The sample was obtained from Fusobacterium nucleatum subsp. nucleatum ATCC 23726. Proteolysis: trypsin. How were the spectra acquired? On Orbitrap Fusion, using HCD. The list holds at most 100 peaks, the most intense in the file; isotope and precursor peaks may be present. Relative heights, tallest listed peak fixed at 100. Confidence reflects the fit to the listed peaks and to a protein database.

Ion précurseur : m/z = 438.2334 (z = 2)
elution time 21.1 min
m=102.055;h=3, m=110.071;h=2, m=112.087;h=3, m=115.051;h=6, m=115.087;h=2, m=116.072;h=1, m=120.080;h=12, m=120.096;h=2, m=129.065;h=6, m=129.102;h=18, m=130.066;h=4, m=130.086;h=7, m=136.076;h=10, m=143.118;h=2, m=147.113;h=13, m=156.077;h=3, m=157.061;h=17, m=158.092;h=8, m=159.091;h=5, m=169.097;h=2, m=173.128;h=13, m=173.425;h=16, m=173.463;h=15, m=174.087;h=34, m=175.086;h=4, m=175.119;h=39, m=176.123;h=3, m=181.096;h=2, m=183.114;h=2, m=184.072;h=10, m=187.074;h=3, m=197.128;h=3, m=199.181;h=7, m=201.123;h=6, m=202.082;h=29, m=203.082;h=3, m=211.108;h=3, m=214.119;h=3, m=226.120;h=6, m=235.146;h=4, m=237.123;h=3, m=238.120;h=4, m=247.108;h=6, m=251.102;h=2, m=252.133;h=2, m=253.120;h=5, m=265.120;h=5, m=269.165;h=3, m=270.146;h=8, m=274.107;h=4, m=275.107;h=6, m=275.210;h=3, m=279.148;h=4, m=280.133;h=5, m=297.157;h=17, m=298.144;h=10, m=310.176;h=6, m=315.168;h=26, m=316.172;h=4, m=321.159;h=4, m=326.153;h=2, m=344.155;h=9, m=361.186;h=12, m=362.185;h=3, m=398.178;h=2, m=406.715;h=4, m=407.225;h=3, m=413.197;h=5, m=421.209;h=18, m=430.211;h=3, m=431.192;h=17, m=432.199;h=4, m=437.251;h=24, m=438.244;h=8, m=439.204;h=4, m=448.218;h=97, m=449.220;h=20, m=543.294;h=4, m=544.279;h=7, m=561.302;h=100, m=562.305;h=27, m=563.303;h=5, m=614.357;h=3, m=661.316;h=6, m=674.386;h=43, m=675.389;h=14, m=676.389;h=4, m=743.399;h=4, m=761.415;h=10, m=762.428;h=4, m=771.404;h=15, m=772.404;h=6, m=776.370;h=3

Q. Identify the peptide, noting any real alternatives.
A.
1) NSLEKER 85%

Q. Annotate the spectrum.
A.
m/z 175.119: y1+
m/z 561.302: y4+
m/z 674.386: y5+
m/z 761.415: y6+
m/z 202.082: b2+
m/z 315.168: b3+
m/z 158.092: y1-NH3+
m/z 543.294: y4-H2O+
m/z 544.279: y4-NH3+
m/z 743.399: y6-H2O+
m/z 184.072: b2-H2O+
m/z 297.157: b3-H2O+
m/z 298.144: b3-NH3+
m/z 174.087: a2+
m/z 173.128: SL-CO internal
m/z 183.114: SL-H2O internal
m/z 201.123: SL internal
m/z 102.055: Imm-E
m/z 112.087: Imm-R-NH3
m/z 176.123: y1+ 13C
m/z 316.172: b3+ 13C
m/z 562.305: y4+ 13C
m/z 563.303: y4+ 13C2
m/z 675.389: y5+ 13C
m/z 676.389: y5+ 13C2

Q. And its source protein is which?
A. Bifunctional (P)ppGpp synthetase/guanosine-3',5'-bis(Diphosphate) 3'-pyrophosphohydrolase (PSR69_08315, A0AAX3M9B2), residues 542 to 548.

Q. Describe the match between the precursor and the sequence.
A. Referenced to the computed m/z of 438.2327, the error is +1.6 ppm.

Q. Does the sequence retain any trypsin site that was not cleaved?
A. Count: 1. Location: after K5.